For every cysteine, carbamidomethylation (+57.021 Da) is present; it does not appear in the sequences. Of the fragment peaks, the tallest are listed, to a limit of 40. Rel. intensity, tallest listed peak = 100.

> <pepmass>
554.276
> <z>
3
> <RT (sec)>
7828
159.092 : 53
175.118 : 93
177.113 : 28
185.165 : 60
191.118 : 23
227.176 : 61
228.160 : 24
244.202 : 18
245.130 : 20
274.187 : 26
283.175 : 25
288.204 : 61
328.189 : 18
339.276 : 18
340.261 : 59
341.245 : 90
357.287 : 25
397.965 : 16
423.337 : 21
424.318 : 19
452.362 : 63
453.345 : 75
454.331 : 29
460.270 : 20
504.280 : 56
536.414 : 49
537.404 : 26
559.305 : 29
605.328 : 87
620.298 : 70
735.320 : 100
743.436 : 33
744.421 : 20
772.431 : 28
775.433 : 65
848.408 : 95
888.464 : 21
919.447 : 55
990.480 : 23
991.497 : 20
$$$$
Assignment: LVDSQQAALDCWVR
Match confidence: 0.99
Mods: only the fixed ones | Bond coverage: 9 of 13 | From protein: Nicotinate phosphoribosyltransferase 1 (pncB1, Q9HUP4) | Position in protein: 237-250
Peak annotations: y5 = 735.320, y6 = 848.408, y1 = 175.118, y4 = 620.298, a2 = 185.165, y7 = 919.447, imm. W = 159.092, y2 = 274.187, y8 = 990.480, y3 = 460.270, b3 = 328.189

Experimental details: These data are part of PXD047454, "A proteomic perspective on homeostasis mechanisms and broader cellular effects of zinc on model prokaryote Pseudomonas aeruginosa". Source organism: Pseudomonas aeruginosa PAO1. Cell pellets lysed in HEPES/SDS, benzonase, DTT/iodoacetamide, magnetic bead (SP3-like) clean-up, trypsin digestion; C18 nanoLC 240-min gradient on Q Exactive, DDA top10 and DIA 24 m/z windows. Recorded for this sample: material: cells; medium: M9 minimal medium; time: 16 h (mid-log phase). The protease used was trypsin. The experiment used Q Exactive as its mass spectrometer.